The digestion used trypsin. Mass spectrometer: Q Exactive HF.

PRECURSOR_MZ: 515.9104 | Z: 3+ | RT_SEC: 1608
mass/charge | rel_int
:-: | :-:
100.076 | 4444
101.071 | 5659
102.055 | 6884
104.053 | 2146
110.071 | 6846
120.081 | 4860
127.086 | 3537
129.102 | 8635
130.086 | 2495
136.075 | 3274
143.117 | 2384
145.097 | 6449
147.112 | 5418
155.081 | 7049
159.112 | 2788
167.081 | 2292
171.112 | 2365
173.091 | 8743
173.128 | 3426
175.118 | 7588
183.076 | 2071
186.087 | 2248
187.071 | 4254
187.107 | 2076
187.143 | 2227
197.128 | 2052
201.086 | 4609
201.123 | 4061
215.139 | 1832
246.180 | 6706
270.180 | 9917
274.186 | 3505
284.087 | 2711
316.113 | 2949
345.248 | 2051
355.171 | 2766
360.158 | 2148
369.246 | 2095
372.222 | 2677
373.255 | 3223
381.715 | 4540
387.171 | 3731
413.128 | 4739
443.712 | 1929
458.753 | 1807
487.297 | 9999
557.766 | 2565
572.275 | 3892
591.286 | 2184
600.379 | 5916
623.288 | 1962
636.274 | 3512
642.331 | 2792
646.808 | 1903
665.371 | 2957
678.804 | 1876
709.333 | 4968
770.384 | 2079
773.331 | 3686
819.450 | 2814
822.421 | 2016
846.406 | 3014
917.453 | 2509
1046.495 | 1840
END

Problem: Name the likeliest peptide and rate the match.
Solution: ATQMDIIHAENM(ox)R (firm)

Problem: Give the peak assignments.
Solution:
101.071,imm(Q)
102.055,imm(E)
104.053,imm(M)
110.071,imm(H)
145.097,a2
155.081,b2-H2O
173.091,b2
175.118,y1
355.171,y6-CH4SO++
360.158,int(MDI)
387.171,y6++
443.712,y7++
557.766,y9++
572.275,y5-CH4SO
591.286,y10-CH4SO++
623.288,y10++
636.274,y5
678.804,y11-NH3++
709.333,y6-CH4SO
773.331,y6
822.421,y7-CH4SO

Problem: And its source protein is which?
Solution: Radixin-like (LOC116303169, A0A6P8INA7, Actinia tenebrosa), residues 522 to 534; the same sequence is also encoded elsewhere (other genes: 1).

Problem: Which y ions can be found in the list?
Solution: y1, y5, y6, y7, y9 and y10.